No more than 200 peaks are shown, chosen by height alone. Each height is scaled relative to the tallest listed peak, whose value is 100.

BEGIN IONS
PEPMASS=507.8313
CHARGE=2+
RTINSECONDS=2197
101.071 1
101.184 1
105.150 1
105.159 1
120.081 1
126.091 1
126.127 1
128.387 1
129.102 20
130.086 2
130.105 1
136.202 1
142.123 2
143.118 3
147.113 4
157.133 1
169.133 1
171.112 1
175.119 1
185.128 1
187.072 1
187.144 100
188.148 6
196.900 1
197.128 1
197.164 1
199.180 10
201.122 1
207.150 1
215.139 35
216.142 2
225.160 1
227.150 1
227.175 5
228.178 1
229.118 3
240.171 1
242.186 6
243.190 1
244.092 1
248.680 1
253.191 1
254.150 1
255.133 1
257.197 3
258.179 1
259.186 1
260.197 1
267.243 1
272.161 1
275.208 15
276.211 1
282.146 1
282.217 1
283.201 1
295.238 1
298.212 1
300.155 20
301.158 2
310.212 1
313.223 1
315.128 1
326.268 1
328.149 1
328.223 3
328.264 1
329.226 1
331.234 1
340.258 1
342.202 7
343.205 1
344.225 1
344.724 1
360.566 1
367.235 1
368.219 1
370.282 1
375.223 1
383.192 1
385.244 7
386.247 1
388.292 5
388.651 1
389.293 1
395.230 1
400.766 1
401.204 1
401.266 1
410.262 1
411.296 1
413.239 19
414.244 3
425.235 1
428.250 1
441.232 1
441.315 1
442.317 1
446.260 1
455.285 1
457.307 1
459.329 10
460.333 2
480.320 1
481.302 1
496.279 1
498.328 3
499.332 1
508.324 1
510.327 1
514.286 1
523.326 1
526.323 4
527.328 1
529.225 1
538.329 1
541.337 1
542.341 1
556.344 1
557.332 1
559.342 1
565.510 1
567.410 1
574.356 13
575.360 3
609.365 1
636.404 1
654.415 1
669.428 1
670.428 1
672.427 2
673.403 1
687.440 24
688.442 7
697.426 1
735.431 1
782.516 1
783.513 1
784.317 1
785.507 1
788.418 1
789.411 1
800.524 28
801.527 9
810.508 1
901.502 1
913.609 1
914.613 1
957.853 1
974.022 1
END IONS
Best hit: TLILDALKK
Posterior probability: 99%
Modified residues: none | Chemical formula: C47H87N11O13 | Stretches of unproven order: none
Fragment annotation:
- 129.102: y_1-H2O
- 130.086: y_1-NH3
- 130.105: y_1-H2O M+1
- 147.113: y_1
- 157.133: internal-AL-CO
- 185.128: internal-AL
- 187.072: internal-DA
- 187.144: a_2
- 188.148: a_2 M+1
- 197.128: b_2-H2O
- 201.122: internal-LD-CO
- 215.139: b_2
- 216.142: b_2 M+1
- 229.118: internal-LD
- 242.186: internal-LK
- 243.190: internal-LK M+1
- 257.197: y_2-H2O
- 258.179: y_2-NH3
- 275.208: y_2
- 276.211: y_2 M+1
- 300.155: internal-LDA
- 301.158: internal-LDA M+1
- 310.212: b_3-H2O
- 313.223: internal-ALK
- 328.223: b_3
- 329.226: b_3 M+1
- 340.258: internal-LIL
- 344.225: y_6++
- 344.724: y_6++ M+1
- 370.282: y_3-H2O
- 388.292: y_3
- 389.293: y_3 M+1
- 400.766: y_7++
- 401.266: y_7++ M+1
- 413.239: internal-ILDA
- 414.244: internal-ILDA M+1
- 428.250: internal-DALK
- 441.315: y_4-H2O
- 455.285: internal-LILD
- 457.307: y_8++
- 459.329: y_4
- 460.333: y_4 M+1
- 538.329: b_5-H2O
- 557.332: y_5-NH3
- 574.356: y_5
- 575.360: y_5 M+1
- 609.365: b_6-H2O
- 669.428: y_6-H2O
- 670.428: y_6-H2O M+1
- 687.440: y_6
- 688.442: y_6 M+1
- 782.516: y_7-H2O
- 783.513: y_7-H2O M+1
- 800.524: y_7
- 801.527: y_7 M+1
- 913.609: y_8
- 914.613: y_8 M+1
Probably mixed in: ILDVAQDLK [z=2] - b_2 227.175, y_2 260.197, b_3 342.202, y_3 375.223, y_7 788.418, y_8 901.502

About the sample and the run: Recorded for this sample: run type: standard. Fragmentation technique: HCD. Sample: chemically synthesised peptides.